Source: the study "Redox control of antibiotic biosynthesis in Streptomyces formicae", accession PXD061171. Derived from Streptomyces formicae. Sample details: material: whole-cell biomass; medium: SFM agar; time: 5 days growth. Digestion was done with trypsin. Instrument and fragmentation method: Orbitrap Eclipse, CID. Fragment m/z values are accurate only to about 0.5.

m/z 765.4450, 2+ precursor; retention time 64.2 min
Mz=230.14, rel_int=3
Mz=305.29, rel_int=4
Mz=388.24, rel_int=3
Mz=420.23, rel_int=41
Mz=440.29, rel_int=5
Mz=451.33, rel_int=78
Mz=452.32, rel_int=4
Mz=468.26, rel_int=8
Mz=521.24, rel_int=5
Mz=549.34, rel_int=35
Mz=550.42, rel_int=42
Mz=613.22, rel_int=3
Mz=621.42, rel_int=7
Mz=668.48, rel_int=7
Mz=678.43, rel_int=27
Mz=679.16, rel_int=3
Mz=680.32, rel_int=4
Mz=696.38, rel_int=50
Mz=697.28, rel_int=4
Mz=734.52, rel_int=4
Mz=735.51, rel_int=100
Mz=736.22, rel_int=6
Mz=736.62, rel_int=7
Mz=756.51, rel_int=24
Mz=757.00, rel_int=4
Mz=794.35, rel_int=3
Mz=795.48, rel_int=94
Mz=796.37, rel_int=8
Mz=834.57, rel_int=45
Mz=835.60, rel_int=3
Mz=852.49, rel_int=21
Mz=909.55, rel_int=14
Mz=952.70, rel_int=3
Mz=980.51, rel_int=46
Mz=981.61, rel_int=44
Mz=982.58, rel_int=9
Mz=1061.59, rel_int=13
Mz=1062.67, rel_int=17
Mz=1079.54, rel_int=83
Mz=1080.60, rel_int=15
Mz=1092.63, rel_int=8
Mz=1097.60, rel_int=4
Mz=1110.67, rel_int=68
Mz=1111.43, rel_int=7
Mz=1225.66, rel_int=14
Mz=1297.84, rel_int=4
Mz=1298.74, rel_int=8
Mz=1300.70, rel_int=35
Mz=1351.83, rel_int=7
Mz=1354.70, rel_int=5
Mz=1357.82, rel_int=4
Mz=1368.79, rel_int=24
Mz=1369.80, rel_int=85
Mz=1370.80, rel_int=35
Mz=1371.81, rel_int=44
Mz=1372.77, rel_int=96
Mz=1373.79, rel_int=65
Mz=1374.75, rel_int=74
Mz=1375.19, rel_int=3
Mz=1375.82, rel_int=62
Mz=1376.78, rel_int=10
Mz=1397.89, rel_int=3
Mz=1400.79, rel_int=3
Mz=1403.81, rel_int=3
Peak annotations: {"451.33": "y1 +K[+304.2071]", "550.42": "y2 +V", "621.42": "y3 +A", "678.43": "y4 +G", "735.51": "y5 +G", "834.57": "y6 +V", "981.61": "y7 +F", "1110.67": "y8 +E", "420.23": "b1 +[+304.2071]-D", "549.34": "b2 +E", "696.38": "b3 +F", "795.48": "b4 +V", "852.49": "b5 +G", "909.55": "b6 +G", "980.51": "b7 +A", "1079.54": "b8 +V", "1092.63": "y8-H2O", "1061.59": "b8-H2O", "521.24": "a2", "668.48": "a3", "756.51": "precursor-H2O^2", "452.32": "y1 13C", "697.28": "b3 13C", "796.37": "b4 13C", "835.60": "y6 13C", "982.58": "y7 13C", "1080.60": "b8 13C"}
ID: [+304.2071]-DEFVGGAVK[+304.2071] [very high]
PTMs: a TMTpro tag on the N-terminus and a TMTpro tag on K9
Elemental formula: C57[13C]14H114N12[15N]4O20
Calculated monoisotopic mass: 1528.8746 Da
Mass error: +0.5 ppm
Explained intensity: 57%
Bond coverage: 8 of 8
Protein's organism: Streptomyces formicae
Measured neutral mass: 1528.875 Da
Stretches of unproven order: none